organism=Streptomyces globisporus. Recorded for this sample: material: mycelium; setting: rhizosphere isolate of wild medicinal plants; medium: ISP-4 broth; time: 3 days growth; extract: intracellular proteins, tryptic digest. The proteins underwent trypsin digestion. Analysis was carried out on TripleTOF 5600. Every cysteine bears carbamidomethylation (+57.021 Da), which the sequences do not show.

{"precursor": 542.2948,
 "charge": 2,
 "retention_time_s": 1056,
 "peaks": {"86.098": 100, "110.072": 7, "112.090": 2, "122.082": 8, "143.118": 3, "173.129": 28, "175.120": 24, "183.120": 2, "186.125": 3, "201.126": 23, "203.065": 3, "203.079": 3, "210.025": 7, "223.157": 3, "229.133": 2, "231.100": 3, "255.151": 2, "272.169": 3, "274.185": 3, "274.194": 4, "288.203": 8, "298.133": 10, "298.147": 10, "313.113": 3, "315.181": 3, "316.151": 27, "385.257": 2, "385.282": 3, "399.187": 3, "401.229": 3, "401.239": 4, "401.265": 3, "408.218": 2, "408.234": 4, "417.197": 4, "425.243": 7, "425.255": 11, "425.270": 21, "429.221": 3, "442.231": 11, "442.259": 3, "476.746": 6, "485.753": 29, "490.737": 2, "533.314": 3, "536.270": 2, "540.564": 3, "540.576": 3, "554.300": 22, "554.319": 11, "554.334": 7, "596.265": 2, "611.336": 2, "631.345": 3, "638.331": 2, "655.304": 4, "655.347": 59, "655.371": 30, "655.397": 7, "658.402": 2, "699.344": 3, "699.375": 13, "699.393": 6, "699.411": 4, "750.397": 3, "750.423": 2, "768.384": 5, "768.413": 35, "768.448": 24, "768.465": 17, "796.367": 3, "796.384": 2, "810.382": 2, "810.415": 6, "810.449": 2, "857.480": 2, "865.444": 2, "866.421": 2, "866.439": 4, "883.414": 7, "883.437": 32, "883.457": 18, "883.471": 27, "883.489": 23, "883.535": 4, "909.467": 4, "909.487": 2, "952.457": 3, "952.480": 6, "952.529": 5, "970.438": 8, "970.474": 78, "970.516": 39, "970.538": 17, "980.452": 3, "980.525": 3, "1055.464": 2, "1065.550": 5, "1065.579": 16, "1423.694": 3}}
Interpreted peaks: 86.098 immonium L/I | 110.072 immonium H | 173.129 a(2) | 175.120 y(1) | 201.126 b(2) | 203.065 internal SD | 288.203 y(2) | 316.151 b(3) | 408.234 y(3)-NH3 | 417.197 internal SDLT | 425.255 y(3) | 442.231 y(7)^2 | 476.746 y(8)-H2O^2 | 485.753 y(8)^2 | 554.300 y(4) | 638.331 y(5)-NH3 | 655.347 y(5) | 750.423 y(6)-H2O | 768.384 a(7) | 768.448 y(6) | 796.384 b(7) | 865.444 y(7)-H2O | 866.439 y(7)-NH3 | 883.457 y(7) | 909.467 b(8) | 952.480 y(8)-H2O
Best candidate: ISDLTEHLR [very strong]
Modifications: none
Elemental formula: C46H78N14O16
Intensity explained: 43%
Cleavages seen: 8 of 8
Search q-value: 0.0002
Source protein: Small ribosomal subunit protein uS15 (rpsO, A0A423V0A6)
Residues: 36-44
Organism: Streptomyces globisporus
Residues the ladder does not order: none